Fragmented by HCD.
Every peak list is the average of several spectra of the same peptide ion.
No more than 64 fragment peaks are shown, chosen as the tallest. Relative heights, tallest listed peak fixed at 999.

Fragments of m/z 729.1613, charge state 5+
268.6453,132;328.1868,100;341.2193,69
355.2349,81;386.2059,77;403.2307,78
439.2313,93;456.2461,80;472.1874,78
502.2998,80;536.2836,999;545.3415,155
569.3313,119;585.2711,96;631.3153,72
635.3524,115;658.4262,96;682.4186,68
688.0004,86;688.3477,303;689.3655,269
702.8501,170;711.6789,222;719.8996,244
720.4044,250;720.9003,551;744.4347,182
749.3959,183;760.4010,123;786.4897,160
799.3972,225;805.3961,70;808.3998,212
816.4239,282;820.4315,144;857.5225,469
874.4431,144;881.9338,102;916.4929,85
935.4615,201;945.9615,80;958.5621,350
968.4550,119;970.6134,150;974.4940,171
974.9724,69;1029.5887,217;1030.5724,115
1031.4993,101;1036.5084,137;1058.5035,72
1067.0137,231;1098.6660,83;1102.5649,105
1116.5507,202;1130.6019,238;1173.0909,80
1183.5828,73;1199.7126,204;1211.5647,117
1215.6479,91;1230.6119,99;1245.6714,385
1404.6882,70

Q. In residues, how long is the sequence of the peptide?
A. It contains 31 residues.

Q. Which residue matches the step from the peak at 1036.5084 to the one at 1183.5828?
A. A residue mass of 147.0684, that of phenylalanine (F), matches the observed gap of 147.0744.

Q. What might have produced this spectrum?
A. SLKFETERHEFPNFQGNAVINFTDANVPYTR [very high]

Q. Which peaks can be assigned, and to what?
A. 268.6453 is y4^2 | 439.2313 is y3 | 536.2836 is y4 | 635.3524 is y5 | 688.0004 is b17^3 | 702.8501 is b11^2 | 711.6789 is b18^3 | 749.3959 is y6 | 799.3972 is b13-H2O^2 | 808.3998 is b13^2 | 820.4315 is y7 | 881.9338 is b14^2 | 935.4615 is y8 | 945.9615 is b15^2 | 1031.4993 is b17^2 | 1036.5084 is y9 | 1058.5035 is b18-NH3^2 | 1067.0137 is b18^2 | 1116.5507 is b19^2 | 1173.0909 is b20^2 | 1183.5828 is y10 | 1404.6882 is b11

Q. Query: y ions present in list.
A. y3, y4, y5, y6, y7, y8, y9 and y10.